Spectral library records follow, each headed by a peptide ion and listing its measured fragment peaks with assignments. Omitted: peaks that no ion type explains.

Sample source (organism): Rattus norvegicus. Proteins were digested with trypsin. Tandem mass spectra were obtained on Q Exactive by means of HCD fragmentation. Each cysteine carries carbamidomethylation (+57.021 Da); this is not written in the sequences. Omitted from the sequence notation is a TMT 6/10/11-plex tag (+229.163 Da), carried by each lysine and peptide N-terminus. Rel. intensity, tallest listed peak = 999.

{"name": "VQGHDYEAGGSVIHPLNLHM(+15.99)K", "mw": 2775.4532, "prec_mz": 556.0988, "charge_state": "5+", "mz": [110.071,136.076,230.170,235.118,251.149,325.186,326.192,330.689,376.275,383.705,457.296,459.313,465.236,514.318,517.321,529.758,549.320,565.276,593.787,596.372,622.296,622.802,656.809,723.919,766.410,1033.638,1330.624], "intensity": [999,155,403,63,57,75,88,59,283,543,97,238,56,245,264,289,102,88,217,66,69,80,392,190,77,76,54], "annotation": ["Imm-H","Imm-Y","tag ion","int HP","int IH","int PLN","b4++","y3++","y1","b5++","b2","y2-CH4SO","b6++","b3","y7-CH4SO++","b7++","y7++","b8++","b9++","y3-CH4SO","b10++","b10++ isotope","b11-H2O++","y10++","b5","y7-CH4SO","b11"]}
Conf.: 0.99

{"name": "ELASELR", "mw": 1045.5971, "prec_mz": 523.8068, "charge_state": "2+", "mz": [102.055,112.087,157.108,158.092,159.077,175.119,185.128,199.071,215.139,217.082,230.170,243.134,270.108,270.192,271.176,272.159,288.119,288.203,330.166,331.218,359.212,401.203,444.301,472.296,487.251,504.277,514.800,515.339,543.334,575.315,602.371,612.355,630.365,671.371,688.398,731.413,741.398,759.408,844.499,872.486], "intensity": [85,76,25,222,21,720,15,26,15,42,234,16,19,13,156,14,21,999,19,124,298,29,59,231,29,41,68,37,320,86,58,134,374,17,236,239,135,698,22,56], "annotation": ["Imm-E","Imm-R-NH3","y1-H2O","y1-NH3","int AS","y1","int LA","int SE-H2O","int EL-CO","int SE","tag ion","int EL","int ASE-H2O","y2-H2O","y2-NH3","int LAS","int ASE","y2","int SEL","a1","b1","int LASE","a2","b2","y4-NH3","y4","precursor-H2O++","a3","b3","y5","a4","b4-H2O","b4","y6-NH3","y6","a5","b5-H2O","b5","a6","b6"]}
Conf.: 0.98

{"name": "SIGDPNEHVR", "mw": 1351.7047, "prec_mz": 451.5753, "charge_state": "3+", "mz": [102.055,110.072,158.092,173.055,175.119,206.127,209.140,212.103,230.170,237.134,249.098,257.161,267.108,274.187,289.207,317.202,367.683,376.196,381.151,394.219,402.291,411.246,430.286,487.308,522.279,540.289,584.324,602.334,637.304,654.331,734.356,751.382,813.428], "intensity": [48,250,46,33,325,65,17,99,230,53,39,39,44,178,48,183,93,54,43,39,49,264,133,200,57,207,18,999,109,340,17,89,18], "annotation": ["Imm-E","Imm-H","y1-NH3","int GD","y1","y3++","int HV-CO","int PN","tag ion","int HV","int EH-H2O","y2-NH3","int EH","y2","a1","b1","y6-NH3++","y6++","int NEH","y3-NH3","a2","y3","b2","b3","y4-H2O","y4","b4-H2O","b4","y5-NH3","y5","y6-NH3","y6","b6"]}
Conf.: 0.99

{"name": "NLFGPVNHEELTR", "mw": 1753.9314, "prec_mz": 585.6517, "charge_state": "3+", "mz": [110.071,112.087,120.081,155.081,158.092,175.119,230.170,239.113,252.108,259.140,267.107,276.165,316.217,344.212,389.249,392.700,429.302,441.210,449.723,457.296,518.292,567.780,576.371,579.972,604.364,619.332,629.323,633.390,647.335,661.386,683.848,767.367,784.394,829.514,857.506,881.409,898.436,971.552,980.475,997.505,1077.529,1094.559,1151.576,1298.644], "intensity": [333,18,160,21,29,132,187,16,47,54,54,47,19,215,103,126,164,46,17,437,242,18,61,96,243,39,67,22,374,999,16,18,209,145,111,101,307,160,27,55,20,40,53,17], "annotation": ["Imm-H","Imm-R-NH3","Imm-F","int GP","y1-NH3","y1","tag ion","int HE-CO","int NH","y2-NH3","int HE","y2","a1","b1","y3","y6++","a2","y7-NH3++","y7++","b2","y4","y10-NH3++","a3","precursor-NH3+++","b3","b9++","y5-H2O","a4","y5","b4","b10++","y6-NH3","y6","a6","b6","y7-NH3","y7","b7","y8-NH3","y8","y9-NH3","y9","y10","y11"]}
Conf.: 0.99